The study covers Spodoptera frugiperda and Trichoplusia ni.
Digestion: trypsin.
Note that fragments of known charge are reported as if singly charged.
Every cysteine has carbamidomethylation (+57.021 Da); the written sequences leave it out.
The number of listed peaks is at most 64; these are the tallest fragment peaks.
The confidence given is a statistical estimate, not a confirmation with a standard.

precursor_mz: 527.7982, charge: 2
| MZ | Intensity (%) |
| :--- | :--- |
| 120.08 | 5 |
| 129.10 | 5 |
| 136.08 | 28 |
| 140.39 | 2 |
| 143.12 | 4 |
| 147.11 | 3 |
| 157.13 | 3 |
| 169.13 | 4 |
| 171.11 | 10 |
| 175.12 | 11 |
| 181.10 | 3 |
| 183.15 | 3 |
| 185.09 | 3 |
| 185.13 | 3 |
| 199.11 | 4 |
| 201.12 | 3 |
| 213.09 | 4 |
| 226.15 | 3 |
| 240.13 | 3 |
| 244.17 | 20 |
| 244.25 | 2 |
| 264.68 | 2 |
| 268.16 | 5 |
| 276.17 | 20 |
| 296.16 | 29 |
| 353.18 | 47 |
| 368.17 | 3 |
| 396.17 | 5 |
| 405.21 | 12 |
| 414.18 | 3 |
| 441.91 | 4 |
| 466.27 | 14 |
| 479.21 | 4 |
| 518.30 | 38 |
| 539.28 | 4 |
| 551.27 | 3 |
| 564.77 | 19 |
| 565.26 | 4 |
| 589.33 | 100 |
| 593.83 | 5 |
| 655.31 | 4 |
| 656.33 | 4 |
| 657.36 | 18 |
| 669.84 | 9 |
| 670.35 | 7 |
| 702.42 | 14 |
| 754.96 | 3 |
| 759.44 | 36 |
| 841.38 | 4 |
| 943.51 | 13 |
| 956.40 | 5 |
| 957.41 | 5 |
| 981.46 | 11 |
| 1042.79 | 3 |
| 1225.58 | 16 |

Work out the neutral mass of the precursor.
The value is 1053.582 Da, the product of (m/z − 1.00728) and 2.

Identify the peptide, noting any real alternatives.
(pyro)-QALGLALETR
Chance of being right: 0.99
Lower-ranked matches: -

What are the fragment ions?
589.33 y5; 353.18 b4; 518.30 y4; 759.44 y7; 296.16 b3; 276.17 y2; 702.42 y6; 466.27 b5; 405.21 y3; 175.12 y1; 171.11 int(LG); 268.16 a3; 143.12 int(LG-CO); 157.13 int(AL-CO); 185.13 int(AL)

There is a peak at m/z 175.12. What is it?
m/z 175.12 corresponds to y1, i.e. the last residue (R), charge 1+.